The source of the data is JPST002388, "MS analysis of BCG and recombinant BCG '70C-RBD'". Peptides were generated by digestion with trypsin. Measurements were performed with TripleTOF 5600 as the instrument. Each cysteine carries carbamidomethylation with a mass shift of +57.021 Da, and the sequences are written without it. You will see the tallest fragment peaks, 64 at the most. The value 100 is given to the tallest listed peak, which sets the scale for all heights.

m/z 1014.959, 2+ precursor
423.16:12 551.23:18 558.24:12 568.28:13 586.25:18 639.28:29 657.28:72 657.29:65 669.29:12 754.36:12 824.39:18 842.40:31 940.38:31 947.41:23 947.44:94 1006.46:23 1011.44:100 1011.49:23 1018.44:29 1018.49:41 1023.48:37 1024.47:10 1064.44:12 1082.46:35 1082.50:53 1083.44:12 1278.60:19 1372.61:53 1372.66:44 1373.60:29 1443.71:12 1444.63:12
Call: AAGGEEAAPDAAAPVEAQSTES, probability 90%
Mods: none
Monoisotopic mass: 2027.8920 Da
Share of listed intensity explained: 54%
Bond coverage: 8 of 21
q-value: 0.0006
Order not fixed by the main ion series: A1-A7, P9-A11, P14-V15, E16-A17, S19-S22
Peak assignments: y4 at 423.16 | y5 at 551.23 | b7 at 586.25 | b8-H2O at 639.28 | b8 at 657.28 | b11 at 940.38 | y9 at 947.44 | p-NH3^2 at 1006.46 | b12 at 1011.44 | y10 at 1018.49 | b13 at 1082.46 | b15 at 1278.60 | y14 at 1372.61